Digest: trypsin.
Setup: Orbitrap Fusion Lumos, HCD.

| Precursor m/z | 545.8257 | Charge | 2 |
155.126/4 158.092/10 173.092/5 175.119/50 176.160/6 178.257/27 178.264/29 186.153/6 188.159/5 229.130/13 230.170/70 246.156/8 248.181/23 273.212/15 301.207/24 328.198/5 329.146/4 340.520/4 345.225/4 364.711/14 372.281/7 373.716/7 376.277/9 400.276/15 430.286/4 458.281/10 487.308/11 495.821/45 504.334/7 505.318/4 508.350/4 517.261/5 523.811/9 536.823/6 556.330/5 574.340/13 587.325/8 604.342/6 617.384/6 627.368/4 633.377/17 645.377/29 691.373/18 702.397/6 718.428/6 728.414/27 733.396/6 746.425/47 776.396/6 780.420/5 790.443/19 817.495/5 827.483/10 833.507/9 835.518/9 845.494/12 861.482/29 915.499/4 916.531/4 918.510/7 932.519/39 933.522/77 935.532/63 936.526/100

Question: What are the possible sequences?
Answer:
1) [TMT6plex]-AVSSATVAR (firm)

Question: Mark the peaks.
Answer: 230.170 intact tag, 175.119 y1, 746.425 b6, 645.377 b5, 728.414 b6-H2O, 301.207 b1, 790.443 y8, 691.373 y7, 400.276 b2, 273.212 a1, 574.340 b4, 229.130 y2-NH3, 845.494 b7, 487.308 b3, 158.092 y1-NH3, 827.483 b7-H2O, 246.156 y2, 372.281 a2, 536.823 parent-H2O++, 604.342 y6, 718.428 a6, 617.384 a5, 556.330 b4-H2O, 328.198 y3-NH3, 817.495 a7, 627.368 b5-H2O, 345.225 y3, 916.531 b8

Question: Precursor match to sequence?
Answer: Calculated m/z 545.8245 implies an error of +2.1 ppm.